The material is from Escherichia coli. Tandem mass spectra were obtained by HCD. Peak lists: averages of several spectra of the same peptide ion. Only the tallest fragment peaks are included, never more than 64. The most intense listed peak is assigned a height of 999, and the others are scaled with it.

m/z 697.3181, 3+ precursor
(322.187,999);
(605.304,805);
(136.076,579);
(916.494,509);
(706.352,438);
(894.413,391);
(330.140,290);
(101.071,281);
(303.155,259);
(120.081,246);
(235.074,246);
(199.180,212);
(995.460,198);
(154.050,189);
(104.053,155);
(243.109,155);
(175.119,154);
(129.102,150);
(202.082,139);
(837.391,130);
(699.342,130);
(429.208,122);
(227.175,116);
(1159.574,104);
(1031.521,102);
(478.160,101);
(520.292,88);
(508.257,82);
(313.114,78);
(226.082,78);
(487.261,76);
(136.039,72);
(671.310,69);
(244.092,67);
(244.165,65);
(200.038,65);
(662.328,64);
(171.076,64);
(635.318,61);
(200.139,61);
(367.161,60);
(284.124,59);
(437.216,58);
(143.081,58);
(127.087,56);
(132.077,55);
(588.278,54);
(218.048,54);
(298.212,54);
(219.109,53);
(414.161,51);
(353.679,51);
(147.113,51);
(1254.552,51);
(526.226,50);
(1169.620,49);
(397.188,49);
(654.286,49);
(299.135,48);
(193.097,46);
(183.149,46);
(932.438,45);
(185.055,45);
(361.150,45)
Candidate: SNQVNQFGGYTGMTPADFR
P(correct): 99%
Other candidates: nothing close
Chemical formula: C90H132N26O30S
Source protein: D-tagatose-1,6-bisphosphate aldolase subunit GatZ (gatZ, P0C8J8)
Peaks accounted for:
101.07 immonium Q
104.05 immonium M
120.08 immonium F
136.08 immonium Y
175.12 y1
185.06 b2-NH3
202.08 b2
219.11 y3++
243.11 internal-NQ
284.12 internal-PAD
303.16 y5++
313.11 b3-NH3
322.19 y2
330.14 b3
353.68 y6++
429.21 b4
437.22 y3
526.23 b5-NH3
588.28 y5-NH3
605.30 y5
654.29 b6-NH3
671.31 b6
706.35 y6
837.39 y7
894.41 y8
995.46 y9
1254.55 y12-H2O